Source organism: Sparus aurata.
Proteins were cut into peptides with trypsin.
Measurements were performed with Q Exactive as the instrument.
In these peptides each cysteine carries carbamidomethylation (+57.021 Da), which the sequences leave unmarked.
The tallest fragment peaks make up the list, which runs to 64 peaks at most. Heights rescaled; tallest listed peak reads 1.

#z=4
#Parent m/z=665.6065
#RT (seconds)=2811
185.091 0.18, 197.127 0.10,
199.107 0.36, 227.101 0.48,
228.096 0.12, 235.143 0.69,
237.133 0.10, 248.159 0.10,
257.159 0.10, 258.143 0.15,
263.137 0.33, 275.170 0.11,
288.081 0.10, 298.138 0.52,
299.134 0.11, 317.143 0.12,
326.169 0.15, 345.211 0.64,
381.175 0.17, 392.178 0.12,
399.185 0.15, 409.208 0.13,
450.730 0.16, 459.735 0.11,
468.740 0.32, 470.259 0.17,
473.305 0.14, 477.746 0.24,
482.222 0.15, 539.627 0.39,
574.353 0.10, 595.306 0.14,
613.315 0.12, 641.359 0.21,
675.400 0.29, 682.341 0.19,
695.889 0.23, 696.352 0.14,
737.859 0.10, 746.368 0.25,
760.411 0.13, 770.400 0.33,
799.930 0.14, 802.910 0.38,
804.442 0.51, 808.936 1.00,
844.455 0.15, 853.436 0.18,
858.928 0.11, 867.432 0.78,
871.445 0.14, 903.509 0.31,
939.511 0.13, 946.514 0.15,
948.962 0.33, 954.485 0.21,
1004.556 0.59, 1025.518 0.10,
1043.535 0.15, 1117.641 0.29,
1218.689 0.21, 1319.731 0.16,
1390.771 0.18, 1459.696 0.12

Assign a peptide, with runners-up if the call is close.
GSTAKPVQ[+0.9840]TTAPEATTLTVETTKPTK
Confidence: almost certain, 99%

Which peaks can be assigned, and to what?
int. PV 197.127
int. PT 199.107
int. PE 227.101
b3-H2O 228.096
y2 248.159
b6-NH3^2 263.137
int. APE 298.138
b4-H2O 299.134
b4 317.143
int. PVQ[+0.9840] 326.169
y3 345.211
int. TAPE 399.185
y4 473.305
b10-H2O^2 477.746
y15^3 539.627
y5 574.353
int. PEATTL 613.315
b7 641.359
y6 675.400
y13^2 695.889
y14^2 760.411
b8 770.400
y15-H2O^2 799.930
y7 804.442
y15^2 808.936
y16^2 844.455
b9-H2O 853.436
b9 871.445
y8 903.509
b10-H2O 954.485
y9 1004.556
b11-H2O 1025.518
b11 1043.535
y10 1117.641
y11 1218.689
y12 1319.731
y13 1390.771

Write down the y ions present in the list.
y2, y3, y4, y5, y6, y7, y8, y9, y10, y11, y12, y13, y14, y15 and y16.

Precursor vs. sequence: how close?
The mass error is +0.2 ppm, as the calculated m/z is 665.6064.

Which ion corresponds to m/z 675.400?
The peak at m/z 675.400 is y6: the last 6 residues (TTKPTK), charge 1+.

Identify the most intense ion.
At m/z 808.936 the ion is y15^2, which denotes the last 15 residues (PEATTLTVETTKPTK), charge 2+.